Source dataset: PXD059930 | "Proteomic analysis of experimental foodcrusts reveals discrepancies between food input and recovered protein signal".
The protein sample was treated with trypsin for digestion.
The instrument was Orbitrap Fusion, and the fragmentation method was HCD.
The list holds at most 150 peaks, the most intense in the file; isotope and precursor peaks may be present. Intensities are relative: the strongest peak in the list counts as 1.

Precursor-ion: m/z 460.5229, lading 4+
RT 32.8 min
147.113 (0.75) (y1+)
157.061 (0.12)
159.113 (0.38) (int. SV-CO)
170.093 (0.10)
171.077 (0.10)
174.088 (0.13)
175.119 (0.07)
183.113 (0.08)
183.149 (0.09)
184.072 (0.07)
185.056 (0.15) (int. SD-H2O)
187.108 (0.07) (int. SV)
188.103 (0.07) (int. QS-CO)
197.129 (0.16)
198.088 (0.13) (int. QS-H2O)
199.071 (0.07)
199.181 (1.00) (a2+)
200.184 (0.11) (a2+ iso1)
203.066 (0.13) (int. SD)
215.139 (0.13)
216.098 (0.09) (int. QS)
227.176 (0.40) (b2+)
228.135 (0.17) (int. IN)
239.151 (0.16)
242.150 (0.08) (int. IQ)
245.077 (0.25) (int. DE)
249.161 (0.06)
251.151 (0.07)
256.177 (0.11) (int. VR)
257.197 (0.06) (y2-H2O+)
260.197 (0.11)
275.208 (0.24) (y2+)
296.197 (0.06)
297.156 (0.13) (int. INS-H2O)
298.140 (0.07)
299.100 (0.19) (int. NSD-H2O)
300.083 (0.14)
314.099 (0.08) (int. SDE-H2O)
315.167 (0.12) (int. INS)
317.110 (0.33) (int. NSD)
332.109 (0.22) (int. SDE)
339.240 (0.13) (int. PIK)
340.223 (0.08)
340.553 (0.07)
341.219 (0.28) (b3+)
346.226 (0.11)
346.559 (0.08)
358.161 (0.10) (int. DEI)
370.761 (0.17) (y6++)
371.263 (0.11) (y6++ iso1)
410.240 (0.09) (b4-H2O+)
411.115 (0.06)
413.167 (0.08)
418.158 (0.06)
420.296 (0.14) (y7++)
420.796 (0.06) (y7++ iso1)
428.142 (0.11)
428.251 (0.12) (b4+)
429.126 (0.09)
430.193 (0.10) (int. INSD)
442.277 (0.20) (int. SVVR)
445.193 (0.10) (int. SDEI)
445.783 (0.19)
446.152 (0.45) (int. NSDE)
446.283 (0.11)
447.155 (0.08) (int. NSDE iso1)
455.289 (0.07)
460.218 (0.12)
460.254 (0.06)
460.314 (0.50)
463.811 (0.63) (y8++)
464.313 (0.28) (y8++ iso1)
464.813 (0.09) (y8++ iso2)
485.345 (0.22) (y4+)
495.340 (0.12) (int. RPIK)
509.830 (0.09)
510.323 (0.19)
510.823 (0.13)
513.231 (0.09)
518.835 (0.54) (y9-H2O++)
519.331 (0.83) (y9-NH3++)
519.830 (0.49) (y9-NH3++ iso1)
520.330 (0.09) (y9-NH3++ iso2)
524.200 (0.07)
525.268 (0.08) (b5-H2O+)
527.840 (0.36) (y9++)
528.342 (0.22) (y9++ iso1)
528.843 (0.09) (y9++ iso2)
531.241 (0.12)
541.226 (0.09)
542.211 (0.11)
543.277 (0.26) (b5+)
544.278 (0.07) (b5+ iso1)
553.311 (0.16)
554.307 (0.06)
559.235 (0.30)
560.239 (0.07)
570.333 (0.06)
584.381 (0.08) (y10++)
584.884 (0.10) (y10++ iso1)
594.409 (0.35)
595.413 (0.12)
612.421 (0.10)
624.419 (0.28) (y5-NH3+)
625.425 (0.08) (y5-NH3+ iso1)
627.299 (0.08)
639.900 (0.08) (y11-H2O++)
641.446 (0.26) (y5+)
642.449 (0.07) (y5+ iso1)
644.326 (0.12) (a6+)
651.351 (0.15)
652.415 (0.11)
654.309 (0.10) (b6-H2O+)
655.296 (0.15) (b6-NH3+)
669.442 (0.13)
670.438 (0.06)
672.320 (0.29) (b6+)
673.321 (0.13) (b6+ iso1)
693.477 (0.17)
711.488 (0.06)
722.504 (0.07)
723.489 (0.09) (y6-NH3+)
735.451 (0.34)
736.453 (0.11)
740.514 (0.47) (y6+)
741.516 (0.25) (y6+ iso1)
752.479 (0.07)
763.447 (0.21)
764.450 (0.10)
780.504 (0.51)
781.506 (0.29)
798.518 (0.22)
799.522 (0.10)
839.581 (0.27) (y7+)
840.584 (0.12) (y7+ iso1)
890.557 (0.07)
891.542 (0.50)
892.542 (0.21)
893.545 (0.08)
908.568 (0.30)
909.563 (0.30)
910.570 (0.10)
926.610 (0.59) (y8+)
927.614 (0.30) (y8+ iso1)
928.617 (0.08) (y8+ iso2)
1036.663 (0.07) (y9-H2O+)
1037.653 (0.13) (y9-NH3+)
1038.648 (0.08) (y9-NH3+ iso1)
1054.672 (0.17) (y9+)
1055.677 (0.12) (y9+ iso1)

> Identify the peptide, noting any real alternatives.
IINSDEIQSVVRPIKK
Probability: 0.99

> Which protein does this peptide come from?
Large ribosomal subunit protein uL4 C-terminal domain-containing protein (BVRB_006450, A0A0J8B3D2, Beta vulgaris), residues 300 to 315.

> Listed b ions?
b2, b3, b4, b5 and b6.